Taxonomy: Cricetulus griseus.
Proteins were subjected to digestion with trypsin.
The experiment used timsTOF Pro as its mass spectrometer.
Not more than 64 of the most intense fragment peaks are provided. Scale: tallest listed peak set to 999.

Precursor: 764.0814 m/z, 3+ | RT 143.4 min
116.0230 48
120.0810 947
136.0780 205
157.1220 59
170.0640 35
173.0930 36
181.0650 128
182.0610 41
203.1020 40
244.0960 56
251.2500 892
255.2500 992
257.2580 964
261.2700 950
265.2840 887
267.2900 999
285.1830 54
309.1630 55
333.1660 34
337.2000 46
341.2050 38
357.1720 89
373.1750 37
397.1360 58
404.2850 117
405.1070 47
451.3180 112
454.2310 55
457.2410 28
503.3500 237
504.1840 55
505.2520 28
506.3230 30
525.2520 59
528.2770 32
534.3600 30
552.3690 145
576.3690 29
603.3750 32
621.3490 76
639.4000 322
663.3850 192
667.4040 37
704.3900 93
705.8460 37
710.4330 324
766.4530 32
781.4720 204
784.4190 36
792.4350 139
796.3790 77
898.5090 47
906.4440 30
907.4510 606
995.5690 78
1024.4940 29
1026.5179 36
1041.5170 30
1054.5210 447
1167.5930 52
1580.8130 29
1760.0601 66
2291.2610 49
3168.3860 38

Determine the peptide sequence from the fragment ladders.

Precursor m/z 764.0814, charge 3+, neutral mass 2289.222 Da.

The y ions, taken from the C-terminus, build up from water plus a proton (19.018):
y1 451.3180: +432.3002 = K(+304.21)
y2 552.3690: +101.0510 = T
y3 639.4000: +87.0310 = S
y4 710.4330: +71.0330 = A
y5 781.4720: +71.0390 = A
y7 995.5690: +214.0970 = possibly D + V
Between the last y ion and the whole peptide (MH+): 1294.66 = residues left unassigned

Beginning at a proton (1.007), read the b ions from the N-terminus:
b1 404.2850: +403.2777 = V with the terminal +304.21
b2 503.3500: +99.0650 = V
b3 663.3850: +160.0350 = C(+57.02)
b4 792.4350: +129.0500 = E
b5 907.4510: +115.0160 = D
b6 1054.5210: +147.0700 = F
b7 1167.5930: +113.0720 = L/I

Between the cleavages of b 1167.5930 and y 995.5690, by the precursor mass: 128.07 = Q

The steps fix [TMTpro]-VVC[Carbamidomethyl]EDFLQ[214.0970 Da]AASTK[TMTpro], where a mass stands for residues that they leave open. Any L could be I.

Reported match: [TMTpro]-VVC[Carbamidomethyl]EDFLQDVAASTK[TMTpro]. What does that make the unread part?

The gap of 214.0970 is DV, calculated 214.095.
The peptide's calculated mass is 2289.217 Da.

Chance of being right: 0.99
Labelled peaks:
451.3180  y1
552.3690  y2
639.4000  y3
710.4330  y4
781.4720  y5
995.5690  y7
404.2850  b1
503.3500  b2
663.3850  b3
792.4350  b4
907.4510  b5
1054.5210  b6
1167.5930  b7
1580.8130  b11
534.3600  y2-H2O
1026.5179  a6
405.1070  internal-C[Carbamidomethyl]ED
120.0810  immonium F